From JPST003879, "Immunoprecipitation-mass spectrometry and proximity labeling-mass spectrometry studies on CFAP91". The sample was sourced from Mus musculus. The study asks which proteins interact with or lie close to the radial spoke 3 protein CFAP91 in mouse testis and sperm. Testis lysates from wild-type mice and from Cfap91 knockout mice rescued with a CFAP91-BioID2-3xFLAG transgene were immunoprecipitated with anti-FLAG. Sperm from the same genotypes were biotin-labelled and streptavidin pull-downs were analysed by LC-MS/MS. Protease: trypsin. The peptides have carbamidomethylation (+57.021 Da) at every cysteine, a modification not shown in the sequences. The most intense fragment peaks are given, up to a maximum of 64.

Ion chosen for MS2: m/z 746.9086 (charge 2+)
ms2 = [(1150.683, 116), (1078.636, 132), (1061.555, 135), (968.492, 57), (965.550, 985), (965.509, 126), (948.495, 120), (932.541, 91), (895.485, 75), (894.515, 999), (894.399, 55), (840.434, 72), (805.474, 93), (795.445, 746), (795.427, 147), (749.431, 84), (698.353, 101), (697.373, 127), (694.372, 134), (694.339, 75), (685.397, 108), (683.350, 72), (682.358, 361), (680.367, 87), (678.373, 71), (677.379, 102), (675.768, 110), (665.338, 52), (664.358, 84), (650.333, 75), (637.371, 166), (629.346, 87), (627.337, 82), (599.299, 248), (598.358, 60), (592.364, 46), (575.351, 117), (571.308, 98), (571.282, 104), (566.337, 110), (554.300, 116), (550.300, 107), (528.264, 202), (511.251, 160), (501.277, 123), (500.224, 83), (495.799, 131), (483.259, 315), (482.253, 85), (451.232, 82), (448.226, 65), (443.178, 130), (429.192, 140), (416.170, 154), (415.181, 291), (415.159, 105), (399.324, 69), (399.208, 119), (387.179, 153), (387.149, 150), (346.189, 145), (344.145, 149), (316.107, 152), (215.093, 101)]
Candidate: VDEAIAVLQAHQAK
Chance of being right: 99%
Precursor mass error: -1.3 ppm
Intensity explained: 49%
Protein's organism: Mus musculus
Peak annotations: [(483.26, "y4"), (554.30, "y5"), (682.36, "y6"), (795.45, "y7"), (894.52, "y8"), (965.55, "y9"), (1078.64, "y10"), (697.37, "y13++"), (344.15, "b3"), (415.18, "b4"), (528.26, "b5"), (599.30, "b6"), (665.34, "y6-NH3"), (680.37, "b7-H2O"), (571.31, "a6")]